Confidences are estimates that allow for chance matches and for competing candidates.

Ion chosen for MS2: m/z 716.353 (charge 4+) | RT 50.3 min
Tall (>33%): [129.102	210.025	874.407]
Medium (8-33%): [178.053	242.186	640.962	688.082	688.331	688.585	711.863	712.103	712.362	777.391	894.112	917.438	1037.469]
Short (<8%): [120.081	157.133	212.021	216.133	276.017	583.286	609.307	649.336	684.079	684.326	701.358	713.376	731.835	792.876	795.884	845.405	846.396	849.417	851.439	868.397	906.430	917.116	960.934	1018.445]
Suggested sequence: IKSKELQDSQDKC(+57.02)HKMEQEMTRL 99%
PTMs: carbamidomethylation on C13
Formula: C117H200N36O41S3
Calculated mass: 2861.3834 Da
Explained intensity: 48%
Cleavages seen: 13 of 22
Taxon: Homo sapiens
Precursor neutral mass: 2861.383 Da
Marked peaks:
| m/z | ion |
|---|---|
| 649.336 | y5 |
| 777.391 | y6 |
| 906.430 | y7 |
| 1037.469 | y8 |
| 583.286 | y9^2+ |
| 731.835 | y11^2+ |
| 795.884 | y12^2+ |
| 917.438 | y14^2+ |
| 960.934 | y15^2+ |
| 640.962 | y15^3+ |
| 1018.445 | y16^2+ |
| 845.405 | y20^3+ |
| 874.407 | y21^3+ |
| 917.116 | y22^3+ |
| 688.082 | y22^4+ |
| 242.186 | b2 |
| 849.417 | b14^2+ |
| 609.307 | b15^3+ |
| 711.863 | precursor-H2O^4+ |
| 712.103 | precursor-NH3^4+ |
| 688.331 | y22^4+ M+1 |
| 688.585 | y22^4+ M+2 |

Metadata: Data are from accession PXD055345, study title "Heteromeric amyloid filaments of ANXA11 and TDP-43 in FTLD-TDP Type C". Sample source (organism): Homo sapiens. Experimental condition: material: prefrontal cortex, sarkosyl-insoluble filament extract; clinical group: FTLD-TDP type C; extract: sarkosyl-insoluble, chymotrypsin digest; fraction: 3. Protein cleavage by chymotrypsin. Acquisition: HCD on Q Exactive Plus.